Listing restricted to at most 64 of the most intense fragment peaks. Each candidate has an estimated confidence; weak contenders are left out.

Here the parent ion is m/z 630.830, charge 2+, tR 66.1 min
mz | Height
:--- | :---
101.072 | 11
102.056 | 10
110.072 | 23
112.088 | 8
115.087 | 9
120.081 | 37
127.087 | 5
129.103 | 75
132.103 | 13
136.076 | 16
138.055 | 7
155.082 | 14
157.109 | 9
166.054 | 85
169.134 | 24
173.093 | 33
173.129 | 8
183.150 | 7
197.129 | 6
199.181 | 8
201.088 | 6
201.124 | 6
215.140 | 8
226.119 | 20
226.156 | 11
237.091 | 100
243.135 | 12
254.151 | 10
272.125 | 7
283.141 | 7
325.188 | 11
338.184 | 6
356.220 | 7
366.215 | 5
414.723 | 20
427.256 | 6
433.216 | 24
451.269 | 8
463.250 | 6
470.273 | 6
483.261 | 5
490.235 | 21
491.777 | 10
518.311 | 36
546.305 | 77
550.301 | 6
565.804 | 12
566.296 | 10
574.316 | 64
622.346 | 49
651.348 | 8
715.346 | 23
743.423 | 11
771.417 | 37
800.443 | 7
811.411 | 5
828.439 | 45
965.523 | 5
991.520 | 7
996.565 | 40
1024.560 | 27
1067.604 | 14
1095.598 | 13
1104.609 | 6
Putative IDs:
  RELFPQGPVAM(+15.99) | 65%
  REFLPQGPVAM(+15.99) | 10%
Ions assigned, taking the likeliest candidate:
  101.072 imm. Q
  102.056 imm. E
  112.088 imm. R-NH3
  120.081 imm. F
  127.087 int(GP-CO)
  155.082 int(GP)
  166.054 y1
  169.134 int(PV-CO)
  173.093 y2-CH4SO
  197.129 int(PV)
  215.140 int(EL-CO)
  226.119 int(PQ)
  237.091 y2
  243.135 int(EL)
  254.151 int(GPV)
  283.141 int(PQG)
  325.188 int(GPVA)
  414.723 b7²⁺
  433.216 y4
  463.250 b8²⁺
  490.235 y5
  518.311 a4
  546.305 b4
  550.301 int(PQGPVA)
  651.348 y7-CH4SO
  715.346 y7
  743.423 a6
  771.417 b6
  800.443 a7
  811.411 b7-NH3
  828.439 b7
  996.565 a9
  1024.560 b9
  1067.604 a10
  1095.598 b10

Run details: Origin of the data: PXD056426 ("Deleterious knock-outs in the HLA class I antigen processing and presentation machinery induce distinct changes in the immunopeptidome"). The biological material was derived from Homo sapiens. Recorded for this sample: strain: HAP1; material: cultured cells; extract: HLA class I immunopeptides (W6/32 immunoprecipitation). Protease digestion: not performed. The instrument was Q Exactive HF, and the fragmentation method was HCD.